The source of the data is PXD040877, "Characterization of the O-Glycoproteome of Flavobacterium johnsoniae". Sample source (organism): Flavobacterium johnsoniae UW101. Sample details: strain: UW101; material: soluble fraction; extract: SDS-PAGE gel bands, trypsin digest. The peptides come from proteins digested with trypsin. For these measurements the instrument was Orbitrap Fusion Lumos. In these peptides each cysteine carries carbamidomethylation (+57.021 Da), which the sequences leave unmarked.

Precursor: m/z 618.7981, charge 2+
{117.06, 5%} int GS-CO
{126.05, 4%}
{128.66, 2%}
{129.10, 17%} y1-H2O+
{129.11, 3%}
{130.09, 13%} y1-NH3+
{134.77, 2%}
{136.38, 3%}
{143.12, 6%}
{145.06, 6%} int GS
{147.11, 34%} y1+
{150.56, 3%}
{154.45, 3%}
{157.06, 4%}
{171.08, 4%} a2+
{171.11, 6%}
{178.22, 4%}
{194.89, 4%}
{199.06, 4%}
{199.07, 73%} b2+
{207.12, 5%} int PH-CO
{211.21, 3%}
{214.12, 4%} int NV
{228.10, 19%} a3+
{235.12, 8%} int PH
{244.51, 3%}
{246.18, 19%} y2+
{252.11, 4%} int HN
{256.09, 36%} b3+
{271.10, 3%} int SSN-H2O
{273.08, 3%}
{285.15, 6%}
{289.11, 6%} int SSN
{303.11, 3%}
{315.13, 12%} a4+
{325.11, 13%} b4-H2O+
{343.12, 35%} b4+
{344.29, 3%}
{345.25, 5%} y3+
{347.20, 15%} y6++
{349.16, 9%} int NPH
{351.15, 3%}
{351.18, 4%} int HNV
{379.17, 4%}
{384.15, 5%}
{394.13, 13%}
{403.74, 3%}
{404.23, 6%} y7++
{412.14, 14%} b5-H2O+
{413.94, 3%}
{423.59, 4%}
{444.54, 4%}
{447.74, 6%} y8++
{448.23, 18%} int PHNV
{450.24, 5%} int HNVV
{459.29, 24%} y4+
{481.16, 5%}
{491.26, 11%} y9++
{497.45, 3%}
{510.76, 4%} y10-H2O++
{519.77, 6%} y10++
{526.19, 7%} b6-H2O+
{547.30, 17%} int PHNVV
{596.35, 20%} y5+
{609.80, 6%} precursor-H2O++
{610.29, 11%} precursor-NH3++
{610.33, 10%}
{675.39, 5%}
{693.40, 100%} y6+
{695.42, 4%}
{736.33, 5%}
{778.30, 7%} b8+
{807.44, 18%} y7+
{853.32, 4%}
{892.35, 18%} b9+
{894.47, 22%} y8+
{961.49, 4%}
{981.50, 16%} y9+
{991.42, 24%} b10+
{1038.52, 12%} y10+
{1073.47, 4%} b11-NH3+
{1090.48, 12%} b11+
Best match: SQ[Ammonia-loss]GSSNPHNVVK 0.75; or something unlisted 0.25
Neutral mass: 1235.582 Da